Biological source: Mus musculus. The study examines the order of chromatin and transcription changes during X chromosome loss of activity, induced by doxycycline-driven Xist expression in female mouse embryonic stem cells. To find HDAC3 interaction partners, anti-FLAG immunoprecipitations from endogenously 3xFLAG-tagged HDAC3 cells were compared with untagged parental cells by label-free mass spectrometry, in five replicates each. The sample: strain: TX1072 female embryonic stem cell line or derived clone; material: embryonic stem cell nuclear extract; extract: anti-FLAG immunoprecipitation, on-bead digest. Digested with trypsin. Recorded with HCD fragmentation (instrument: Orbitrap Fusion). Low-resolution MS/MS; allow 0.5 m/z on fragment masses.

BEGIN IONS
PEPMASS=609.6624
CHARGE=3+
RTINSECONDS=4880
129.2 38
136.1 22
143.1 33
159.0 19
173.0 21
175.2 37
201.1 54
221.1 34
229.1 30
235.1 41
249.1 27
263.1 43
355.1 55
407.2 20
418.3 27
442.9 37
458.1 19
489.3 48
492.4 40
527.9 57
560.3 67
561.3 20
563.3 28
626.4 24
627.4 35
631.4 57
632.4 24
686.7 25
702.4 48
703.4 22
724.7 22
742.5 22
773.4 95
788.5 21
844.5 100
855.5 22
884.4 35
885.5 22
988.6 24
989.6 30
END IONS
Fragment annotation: 844.5 [y(10)], 773.4 [y(9)], 560.3 [y(6)], 631.4 [y(7)], 527.9 [b(13)++], 201.1 [b(2)], 702.4 [y(8)], 489.3 [y(5)], 492.4 [b(12)++], 175.2 [y(1)], 442.9 [b(11)++], 884.4 [b(11)], 563.3 [b(14)++], 418.3 [y(4)], 632.4 [y(7) isotope], 742.5 [b(9)], 703.4 [y(8) isotope], 885.5 [b(11) isotope], 855.5 [y(21)-H2O++], 561.3 [y(6) isotope]
Putative peptide: VTVGGDAAAAAVAAAAAAAATR (0.99)
Modified residues: none | Molecular formula: C76H131N25O27 | Calculated mass: 1825.9646 Da | Precursor error: +0.4 ppm | Cleavages seen: 11 of 21 | Source protein: Zinc finger and BTB domain containing 21 (Zbtb21, E9Q444) | Position in protein: 474-495 | Organism: Mus musculus | Order not shown by the fragments: V1-T2, V3-A9, A19-T21